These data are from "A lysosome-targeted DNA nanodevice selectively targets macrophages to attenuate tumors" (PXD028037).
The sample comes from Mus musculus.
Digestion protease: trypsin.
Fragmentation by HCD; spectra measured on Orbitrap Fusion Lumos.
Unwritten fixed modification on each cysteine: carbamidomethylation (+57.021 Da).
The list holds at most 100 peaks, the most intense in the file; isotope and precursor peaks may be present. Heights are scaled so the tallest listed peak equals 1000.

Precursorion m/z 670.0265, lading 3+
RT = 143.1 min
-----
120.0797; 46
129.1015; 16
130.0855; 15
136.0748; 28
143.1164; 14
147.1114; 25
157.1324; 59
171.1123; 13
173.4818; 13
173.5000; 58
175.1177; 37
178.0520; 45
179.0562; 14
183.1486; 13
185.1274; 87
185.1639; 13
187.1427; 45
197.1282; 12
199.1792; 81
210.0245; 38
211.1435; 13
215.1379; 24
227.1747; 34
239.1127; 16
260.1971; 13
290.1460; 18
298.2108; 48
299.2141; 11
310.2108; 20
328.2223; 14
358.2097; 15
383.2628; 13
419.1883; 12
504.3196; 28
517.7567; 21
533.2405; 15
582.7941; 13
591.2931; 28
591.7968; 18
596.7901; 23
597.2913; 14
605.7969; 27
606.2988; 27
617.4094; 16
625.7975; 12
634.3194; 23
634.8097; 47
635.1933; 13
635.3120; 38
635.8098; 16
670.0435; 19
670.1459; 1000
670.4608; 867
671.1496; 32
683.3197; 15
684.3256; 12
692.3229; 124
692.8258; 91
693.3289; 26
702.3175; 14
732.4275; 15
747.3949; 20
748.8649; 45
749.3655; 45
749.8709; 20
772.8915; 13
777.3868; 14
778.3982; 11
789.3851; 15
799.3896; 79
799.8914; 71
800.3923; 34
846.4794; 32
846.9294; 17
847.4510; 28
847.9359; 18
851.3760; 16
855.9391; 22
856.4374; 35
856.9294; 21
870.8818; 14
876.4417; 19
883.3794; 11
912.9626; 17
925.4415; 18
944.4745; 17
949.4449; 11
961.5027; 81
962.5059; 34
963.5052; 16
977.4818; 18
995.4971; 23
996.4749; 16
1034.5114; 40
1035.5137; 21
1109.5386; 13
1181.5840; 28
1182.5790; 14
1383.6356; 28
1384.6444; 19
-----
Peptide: ALIITLN(deam)SFGTELSKEDR (confidence 0.99)
Modifications: deamidation on N7 | Calculated monoisotopic mass: 2007.0524 Da | Precursor mass error: +2.6 ppm | Source protein: V-type proton ATPase subunit d 2 (Atp6v0d2, Q80SY3) | Protein positions: 220-237 | Organism: Mus musculus | Neutral mass: 2007.058 Da | Order not shown by the fragments: A1-L2, S14-K15
Fragment assignments:
m/z 692.3229: y12++
m/z 692.8258: y12++ 13C
m/z 185.1274: b2
m/z 199.1792: internal LI-CO
m/z 799.3896: y14++
m/z 799.8914: y14++ 13C
m/z 157.1324: a2
m/z 298.2108: b3
m/z 634.8097: y11++
m/z 120.0797: F immonium
m/z 748.8649: y13++
m/z 187.1427: internal IT-CO
m/z 749.3655: y13++ 13C
m/z 1034.5114: y9
m/z 635.3120: y11++ 13C
m/z 175.1177: y1
m/z 856.4374: y15++ 13C
m/z 227.1747: internal LI
m/z 800.3923: y14++ 13C2
m/z 591.2931: y10++
m/z 1383.6356: y12
m/z 1181.5840: y10
m/z 693.3289: y12++ 13C2
m/z 215.1379: internal IT
m/z 634.3194: y5
m/z 855.9391: y15++
m/z 1035.5137: y9 13C
m/z 517.7567: y9++
m/z 747.3949: y6
m/z 310.2108: internal IIT-H2O
m/z 749.8709: y13++ 13C2
m/z 1384.6444: y12 13C
m/z 876.4417: y7
m/z 290.1460: y2
m/z 591.7968: y10++ 13C
m/z 977.4818: y8
m/z 846.9294: y15-H2O++
m/z 635.8098: y11++ 13C2
m/z 683.3197: y12-H2O++
m/z 1182.5790: y10 13C
m/z 328.2223: internal IIT
m/z 419.1883: y3
m/z 197.1282: internal IT-H2O
m/z 625.7975: y11-H2O++
m/z 299.2141: b3 13C